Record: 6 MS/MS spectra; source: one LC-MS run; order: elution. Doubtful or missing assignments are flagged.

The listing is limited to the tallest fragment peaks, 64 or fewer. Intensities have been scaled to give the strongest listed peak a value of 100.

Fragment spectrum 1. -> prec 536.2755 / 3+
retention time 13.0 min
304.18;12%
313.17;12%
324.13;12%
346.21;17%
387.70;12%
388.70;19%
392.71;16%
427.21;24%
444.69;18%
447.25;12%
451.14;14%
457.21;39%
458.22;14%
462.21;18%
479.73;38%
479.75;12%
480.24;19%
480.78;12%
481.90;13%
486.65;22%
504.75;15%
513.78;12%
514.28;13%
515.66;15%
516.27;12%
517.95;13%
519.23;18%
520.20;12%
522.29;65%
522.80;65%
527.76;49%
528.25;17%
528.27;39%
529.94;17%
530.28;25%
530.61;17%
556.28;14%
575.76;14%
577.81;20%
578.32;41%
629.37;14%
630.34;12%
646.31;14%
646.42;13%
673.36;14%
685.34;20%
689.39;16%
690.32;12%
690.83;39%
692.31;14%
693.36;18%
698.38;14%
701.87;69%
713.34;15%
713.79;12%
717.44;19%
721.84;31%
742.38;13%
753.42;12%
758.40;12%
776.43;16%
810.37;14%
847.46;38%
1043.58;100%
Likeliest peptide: GFGSSQPVASNKTAAGK
Posterior probability: 99%
Other possibilities: n/a
Cleavages seen: 8 of 16; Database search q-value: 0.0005
Peak annotations:
y4: 346.21
y5: 447.25
y7: 689.39
y8: 776.43
y9: 847.46
y11: 1043.58
y11++: 522.29
y14++: 673.36
y15++: 701.87
y8-H2O: 758.40
y11-NH3++: 513.78
y12-NH3++: 577.81
b16-H2O++: 721.84
prec-NH3+++: 530.61
y11-NH3++ 13C: 514.28
y11++ 13C: 522.80

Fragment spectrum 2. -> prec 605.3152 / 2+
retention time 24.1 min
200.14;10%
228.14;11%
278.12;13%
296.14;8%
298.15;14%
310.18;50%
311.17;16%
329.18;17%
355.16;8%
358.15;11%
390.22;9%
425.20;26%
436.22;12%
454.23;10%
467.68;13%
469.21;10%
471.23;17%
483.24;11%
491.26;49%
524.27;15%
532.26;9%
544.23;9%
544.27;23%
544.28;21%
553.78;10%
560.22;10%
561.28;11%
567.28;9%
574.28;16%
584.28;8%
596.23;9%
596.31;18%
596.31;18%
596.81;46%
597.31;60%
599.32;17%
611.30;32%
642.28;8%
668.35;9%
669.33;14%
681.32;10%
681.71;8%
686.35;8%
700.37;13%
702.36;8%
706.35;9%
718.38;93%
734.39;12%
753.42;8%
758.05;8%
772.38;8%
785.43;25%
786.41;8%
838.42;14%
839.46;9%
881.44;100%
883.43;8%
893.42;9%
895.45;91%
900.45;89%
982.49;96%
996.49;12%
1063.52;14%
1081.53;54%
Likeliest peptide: KWGNISVDYK
Posterior probability: 99%
Other possibilities: n/a
Cleavages seen: 8 of 9; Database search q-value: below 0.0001
Peak annotations:
y2: 310.18
y3: 425.20
y4: 524.27
y5: 611.30
y7: 838.42
y8: 895.45
y9: 1081.53
b6: 686.35
b7: 785.43
b8: 900.45
b9: 1063.52
b9++: 532.26
b2-NH3: 298.15
b4-NH3: 469.21
b6-H2O: 668.35
b6-NH3: 669.33
b8-NH3: 883.43
prec-H2O++: 596.31
prec-NH3++: 596.81
int WGN: 358.15
prec-NH3++ 13C: 597.31

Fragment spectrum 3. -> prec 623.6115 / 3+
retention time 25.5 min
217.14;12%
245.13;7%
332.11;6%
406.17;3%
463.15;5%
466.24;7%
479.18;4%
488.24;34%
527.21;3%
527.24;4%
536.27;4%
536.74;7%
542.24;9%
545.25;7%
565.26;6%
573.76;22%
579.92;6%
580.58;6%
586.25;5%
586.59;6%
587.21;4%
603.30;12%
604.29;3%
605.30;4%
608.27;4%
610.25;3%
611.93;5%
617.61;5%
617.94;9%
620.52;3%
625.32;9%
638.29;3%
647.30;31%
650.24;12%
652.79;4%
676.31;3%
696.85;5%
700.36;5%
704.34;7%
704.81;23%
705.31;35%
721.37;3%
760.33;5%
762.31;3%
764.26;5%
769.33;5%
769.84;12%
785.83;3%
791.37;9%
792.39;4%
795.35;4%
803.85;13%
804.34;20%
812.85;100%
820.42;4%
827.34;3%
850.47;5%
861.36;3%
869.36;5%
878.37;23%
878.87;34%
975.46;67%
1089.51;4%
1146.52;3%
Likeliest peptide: IMSEDFGNPSSTHSFGR
Posterior probability: 99%
Other possibilities: n/a
Cleavages seen: 12 of 16; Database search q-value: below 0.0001
Peak annotations:
y4: 466.24
y5: 603.30
y6: 704.34
y7: 791.37
y9: 975.46
y9++: 488.24
y10: 1089.51
y10++: 545.25
y11: 1146.52
y11++: 573.76
y12++: 647.30
y13++: 704.81
y14++: 769.33
y15++: 812.85
y15+++: 542.24
y16++: 878.37
b2: 245.13
y10-NH3++: 536.74
y11-NH3++: 565.26
y12-H2O++: 638.29
y14-H2O++: 760.33
y15-H2O++: 803.85
y15-NH3++: 804.34
y16-H2O++: 869.36
b7-H2O: 762.31
a2: 217.14
prec-H2O+++: 617.61
prec-NH3+++: 617.94
int SED: 332.11
int MSED: 463.15
int SEDF: 479.18
y13++ 13C: 705.31
y16++ 13C: 878.87

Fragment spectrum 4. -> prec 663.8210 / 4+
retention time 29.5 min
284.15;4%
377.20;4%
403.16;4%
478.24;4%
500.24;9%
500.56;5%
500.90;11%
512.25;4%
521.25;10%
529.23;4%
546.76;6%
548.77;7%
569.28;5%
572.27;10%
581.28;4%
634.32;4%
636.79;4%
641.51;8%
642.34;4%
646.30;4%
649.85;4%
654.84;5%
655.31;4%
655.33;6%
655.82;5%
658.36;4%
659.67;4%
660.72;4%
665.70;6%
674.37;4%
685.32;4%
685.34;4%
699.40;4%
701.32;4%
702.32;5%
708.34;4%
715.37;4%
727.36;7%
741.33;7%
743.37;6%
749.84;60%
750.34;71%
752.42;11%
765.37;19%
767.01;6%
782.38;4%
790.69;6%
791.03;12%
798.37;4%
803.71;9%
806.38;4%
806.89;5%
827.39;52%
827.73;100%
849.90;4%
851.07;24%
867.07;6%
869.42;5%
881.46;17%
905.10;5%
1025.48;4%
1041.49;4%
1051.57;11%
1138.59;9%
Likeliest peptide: TAADDRLPNSIPEEERDYYLER
Posterior probability: 99%
Other possibilities: n/a
Cleavages seen: 11 of 21; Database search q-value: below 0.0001
Peak annotations:
y8++: 572.27
y9++: 636.79
y10++: 701.32
y11++: 749.84
y11+++: 500.24
y12++: 806.38
y13++: 849.90
y18+++: 765.37
y19+++: 803.71
y20+++: 827.39
y21+++: 851.07
b7: 743.37
b10: 1041.49
b10++: 521.25
y11-NH3++: 741.33
b10-H2O++: 512.25
b11-NH3++: 569.28
a7: 715.37
y11++ 13C: 750.34
y20+++ 13C: 827.73
Probably mixed in: TSSGLEYVITEK, 2+, precursor 663.84. Ions: y3 377.20, y6 752.42, y7 881.46, y9 1051.57, y10 1138.59

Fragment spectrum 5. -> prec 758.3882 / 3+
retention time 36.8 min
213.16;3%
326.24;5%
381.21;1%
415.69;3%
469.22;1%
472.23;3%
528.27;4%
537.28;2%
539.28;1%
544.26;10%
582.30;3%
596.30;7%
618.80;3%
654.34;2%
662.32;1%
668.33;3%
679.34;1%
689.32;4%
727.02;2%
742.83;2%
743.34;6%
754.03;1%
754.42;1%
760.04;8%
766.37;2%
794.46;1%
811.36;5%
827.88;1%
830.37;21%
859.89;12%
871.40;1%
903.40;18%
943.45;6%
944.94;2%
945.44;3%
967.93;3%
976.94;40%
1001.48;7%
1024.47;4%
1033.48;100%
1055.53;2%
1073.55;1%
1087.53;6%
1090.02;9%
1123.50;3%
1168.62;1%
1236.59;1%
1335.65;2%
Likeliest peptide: IQHYVLSMTIPNDEVDAVTK
Posterior probability: 60%
Other possibilities: n/a
Peak annotations:
y7++: 381.21
y10: 1087.53
y10++: 544.26
b6: 754.42
b9: 1073.55
b9++: 537.28
b9-H2O: 1055.53
b9-H2O++: 528.27
b10-H2O: 1168.62

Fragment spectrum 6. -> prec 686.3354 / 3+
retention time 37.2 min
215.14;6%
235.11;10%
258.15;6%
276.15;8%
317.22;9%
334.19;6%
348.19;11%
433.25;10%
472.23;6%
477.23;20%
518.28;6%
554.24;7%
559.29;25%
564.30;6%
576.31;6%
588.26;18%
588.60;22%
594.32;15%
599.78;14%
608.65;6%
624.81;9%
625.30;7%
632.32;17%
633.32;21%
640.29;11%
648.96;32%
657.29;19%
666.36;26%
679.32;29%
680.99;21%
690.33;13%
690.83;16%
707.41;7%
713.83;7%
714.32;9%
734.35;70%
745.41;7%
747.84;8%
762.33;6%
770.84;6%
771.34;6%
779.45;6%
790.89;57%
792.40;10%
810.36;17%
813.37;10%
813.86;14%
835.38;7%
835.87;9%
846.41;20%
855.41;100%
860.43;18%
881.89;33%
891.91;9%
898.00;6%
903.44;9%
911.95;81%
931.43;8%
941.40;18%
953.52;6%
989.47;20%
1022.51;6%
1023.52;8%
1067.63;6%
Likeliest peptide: SFIEISDDKEDAINYLGK
Posterior probability: 99%
Other possibilities: n/a
Cleavages seen: 10 of 17; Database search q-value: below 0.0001
Peak annotations:
y3: 317.22
y5: 594.32
y6: 707.41
y9: 1022.51
y11++: 633.32
y12++: 690.83
y13++: 734.35
y14++: 790.89
y15++: 855.41
y16++: 911.95
b2: 235.11
b3: 348.19
b4: 477.23
y11-NH3++: 624.81
y15-H2O++: 846.41
y16-NH3++: 903.44
int KE: 258.15
y9 13C: 1023.52

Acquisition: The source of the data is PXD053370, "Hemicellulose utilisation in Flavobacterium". Derived from Flavobacterium sp. F52. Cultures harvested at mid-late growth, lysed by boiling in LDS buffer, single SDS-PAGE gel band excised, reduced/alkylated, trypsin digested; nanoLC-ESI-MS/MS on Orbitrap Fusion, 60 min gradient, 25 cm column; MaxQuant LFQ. Conditions of this sample: strain: DSM2064 (UW101); material: whole cells; medium: minimal A medium with xyloglucan. For digestion, trypsin was used. MS instrument: Orbitrap Fusion.